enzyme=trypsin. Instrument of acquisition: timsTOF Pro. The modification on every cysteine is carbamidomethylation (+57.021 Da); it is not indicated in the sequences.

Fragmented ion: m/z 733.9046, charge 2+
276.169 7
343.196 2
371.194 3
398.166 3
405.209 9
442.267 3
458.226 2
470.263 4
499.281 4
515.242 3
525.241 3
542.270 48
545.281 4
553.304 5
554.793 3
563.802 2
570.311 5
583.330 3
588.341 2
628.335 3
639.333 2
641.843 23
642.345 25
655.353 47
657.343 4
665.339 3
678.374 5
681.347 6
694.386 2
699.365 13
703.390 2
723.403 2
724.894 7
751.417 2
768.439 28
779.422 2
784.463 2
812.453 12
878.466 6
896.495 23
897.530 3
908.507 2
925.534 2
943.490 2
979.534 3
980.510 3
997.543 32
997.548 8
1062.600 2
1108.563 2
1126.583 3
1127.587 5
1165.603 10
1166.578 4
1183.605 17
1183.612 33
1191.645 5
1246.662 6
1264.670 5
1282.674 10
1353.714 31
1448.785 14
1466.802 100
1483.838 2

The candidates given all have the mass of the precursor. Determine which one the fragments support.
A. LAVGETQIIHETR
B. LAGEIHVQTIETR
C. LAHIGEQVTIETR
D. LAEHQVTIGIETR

Option A. Matched b and y ions: 20 for A, 8 for B, 7 for C and 7 for D.

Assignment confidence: 99%
Peak annotations:
276.169  y2
405.209  y3
542.270  y4
655.353  y5
768.439  y6
896.495  y7
997.543  y8
499.281  y8++
1126.583  y9
563.802  y9++
1183.605  y10
1282.674  y11
641.843  y11++
1353.714  y12
470.263  b5
699.365  b7
812.453  b8
925.534  b9
1062.600  b10
1191.645  b11
525.241  y4-NH3
751.417  y6-NH3
979.534  y8-H2O
980.510  y8-NH3
1108.563  y9-H2O
554.793  y9-H2O++
1165.603  y10-H2O
1166.578  y10-NH3
1264.670  y11-H2O
553.304  b6-H2O
681.347  b7-H2O
908.507  b9-NH3
442.267  a5
784.463  a8
724.894  parent-H2O++
1466.802  parent
343.196  TQI internal
642.345  y11++ isotope